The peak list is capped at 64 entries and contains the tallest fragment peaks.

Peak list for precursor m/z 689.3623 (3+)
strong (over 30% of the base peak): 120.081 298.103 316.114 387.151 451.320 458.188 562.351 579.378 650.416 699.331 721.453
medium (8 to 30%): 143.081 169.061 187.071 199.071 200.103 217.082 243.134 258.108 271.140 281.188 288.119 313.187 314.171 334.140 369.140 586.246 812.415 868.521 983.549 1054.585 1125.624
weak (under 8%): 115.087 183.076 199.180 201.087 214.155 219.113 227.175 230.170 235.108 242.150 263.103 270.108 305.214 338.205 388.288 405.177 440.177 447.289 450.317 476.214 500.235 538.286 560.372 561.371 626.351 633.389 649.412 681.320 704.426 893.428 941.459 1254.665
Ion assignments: 387.151 b4, 451.320 y1, 650.416 y3, 316.114 b3, 579.378 y2, 298.103 b3-H2O, 120.081 imm(F), 458.188 b5, 721.453 y4, 699.331 b7, 562.351 y2-NH3, 983.549 y6, 369.140 b4-H2O, 868.521 y5, 199.071 SE-H2O internal, 586.246 b6, 200.103 AQ internal, 1054.585 y7, 187.071 b2, 812.415 b8, 288.119 a3, 334.140 ADF internal, 243.134 LE internal, 169.061 b2-H2O, 1125.624 y8, 258.108 AAD internal, 313.187 AQL internal, 314.171 LEA internal, 217.082 SE internal, 271.140 AAQ internal, 143.081 AA internal, 405.177 AADF internal, 561.371 y2-H2O, 1254.665 y9, 305.214 cleaved tag, 633.389 y3-NH3, 681.320 b7-H2O, 235.108 DF-CO internal, 263.103 DF internal, 242.150 QL internal, 219.113 FA internal, 199.180 LL-CO internal, 941.459 b9, 183.076 EA-H2O internal, 440.177 b5-H2O, 704.426 y4-NH3, 115.087 AA-CO internal, 214.155 QL-CO internal, 201.087 EA internal, 227.175 LL internal
Shortlist:
1) [Acetyl]-GSEAAQLLEAADFAAQK[TMTpro] [high, 99%]
Theoretical neutral mass: 2065.0652 Da | Error: -0.1 ppm | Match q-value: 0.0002 | Organism: Rattus norvegicus | Neutral mass: 2065.065 Da | Residues whose order the peaks leave open: G1-S2

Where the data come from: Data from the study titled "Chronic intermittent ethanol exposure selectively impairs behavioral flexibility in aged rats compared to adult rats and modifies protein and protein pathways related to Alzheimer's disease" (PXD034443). Sample origin: Rattus norvegicus. Conditions of this sample: material: hippocampus; time: young adult (8 weeks old at start); tmt mix: ethanol gavage and water gavage rats; fraction: 16. The proteins underwent trypsin digestion. Acquired on Q Exactive HF.